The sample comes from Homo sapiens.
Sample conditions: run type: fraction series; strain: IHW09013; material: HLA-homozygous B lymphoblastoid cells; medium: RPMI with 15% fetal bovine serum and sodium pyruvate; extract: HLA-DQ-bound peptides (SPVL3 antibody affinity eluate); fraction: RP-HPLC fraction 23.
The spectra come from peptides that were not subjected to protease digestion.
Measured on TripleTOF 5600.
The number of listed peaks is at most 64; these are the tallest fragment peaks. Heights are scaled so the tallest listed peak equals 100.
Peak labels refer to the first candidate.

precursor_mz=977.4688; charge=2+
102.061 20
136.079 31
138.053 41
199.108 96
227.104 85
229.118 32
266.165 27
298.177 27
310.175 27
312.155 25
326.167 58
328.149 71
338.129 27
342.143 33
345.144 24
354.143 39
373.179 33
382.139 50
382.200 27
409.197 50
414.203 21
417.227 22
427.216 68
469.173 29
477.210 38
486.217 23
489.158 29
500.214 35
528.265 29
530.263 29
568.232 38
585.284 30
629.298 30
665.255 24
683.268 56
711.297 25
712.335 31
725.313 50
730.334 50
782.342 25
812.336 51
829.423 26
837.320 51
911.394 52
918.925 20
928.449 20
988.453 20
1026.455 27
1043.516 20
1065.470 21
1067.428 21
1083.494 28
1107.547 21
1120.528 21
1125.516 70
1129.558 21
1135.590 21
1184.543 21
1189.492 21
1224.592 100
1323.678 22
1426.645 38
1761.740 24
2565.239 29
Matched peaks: [(725.313, "y6"), (812.336, "y7"), (911.394, "y8"), (1026.455, "y9"), (1125.516, "y10"), (1224.592, "y11"), (1426.645, "y13"), (199.108, "b2"), (328.149, "b3"), (427.216, "b4"), (528.265, "b5"), (730.334, "b7"), (829.423, "b8"), (1043.516, "b10"), (918.925, "b17^2+"), (229.118, "y2-H2O"), (326.167, "y3-H2O"), (712.335, "b7-H2O"), (354.143, "int(SHE)"), (382.139, "int(HED)"), (629.298, "int(PEVTCV)")]
Best hit: TPEVTCVVVDVSHEDPEV
Probability correct: 99%
Error: +9.9 ppm; Matched intensity: 44%; Bond coverage: 11 of 17; Stretches of unproven order: T1-P2, C6-V7, H13-E17